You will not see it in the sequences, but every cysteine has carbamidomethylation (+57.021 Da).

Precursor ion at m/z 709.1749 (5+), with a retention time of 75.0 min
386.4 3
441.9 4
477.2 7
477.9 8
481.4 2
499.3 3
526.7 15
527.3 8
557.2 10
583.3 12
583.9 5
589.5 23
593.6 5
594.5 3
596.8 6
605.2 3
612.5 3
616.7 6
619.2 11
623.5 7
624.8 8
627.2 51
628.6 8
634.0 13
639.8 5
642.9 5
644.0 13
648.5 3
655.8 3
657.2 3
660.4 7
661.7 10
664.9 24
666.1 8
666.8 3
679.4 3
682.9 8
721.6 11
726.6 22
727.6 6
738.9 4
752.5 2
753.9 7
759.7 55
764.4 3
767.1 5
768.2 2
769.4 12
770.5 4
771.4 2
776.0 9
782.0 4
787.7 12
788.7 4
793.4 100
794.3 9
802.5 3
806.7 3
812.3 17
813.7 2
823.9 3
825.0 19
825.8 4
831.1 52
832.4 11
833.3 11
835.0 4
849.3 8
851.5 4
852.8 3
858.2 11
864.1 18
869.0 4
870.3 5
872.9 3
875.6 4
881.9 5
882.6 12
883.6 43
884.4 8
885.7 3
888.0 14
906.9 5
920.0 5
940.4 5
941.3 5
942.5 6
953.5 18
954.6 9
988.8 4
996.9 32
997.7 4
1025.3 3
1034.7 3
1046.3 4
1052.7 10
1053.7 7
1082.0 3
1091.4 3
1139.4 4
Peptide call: MPIIQDALAVLTNAVIIPHSGWENSPLQDDRK - 90%
Matched intensity: 47%
Cleavages seen: 11 of 31
Stretches of unproven order: M1-Q5, D6-A7, A14-V15, P18-K32
Assigned peaks: y21^3 at 793.4, y20^3 at 759.7, y22^3 at 831.1, y16^3 at 627.2, y15^2 at 883.6, y17^2 at 996.9, y17^3 at 664.9, b9 at 953.5, b7 at 769.4, b8 at 882.6, b5 at 583.3, b16^2 at 832.4, y19^3 at 721.6, b10 at 1052.7, b9+i at 954.6, b10+i at 1053.7, b7+i at 770.5

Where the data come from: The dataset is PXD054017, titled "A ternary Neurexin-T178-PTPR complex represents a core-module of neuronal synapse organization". Species listed for the study: Mus musculus and Rattus norvegicus. Brain or neuron membrane fractions solubilized in CL-91, affinity-purified, run briefly on SDS-PAGE, lanes cut in two sections, in-gel trypsin digest; nanoLC C18, acetic acid/acetonitrile gradient, Orbitrap Elite (CID top10) or Q Exactive HF-X (HCD top25), positive mode. Sample conditions: material: brain membrane fraction; treatment: affinity purification with anti-NRX1A; method: Orbitrap Elite, CID top10. Protein digestion was performed with trypsin. For these spectra the fragmentation method was CID. MS2 resolution: low (0.5 m/z tolerance).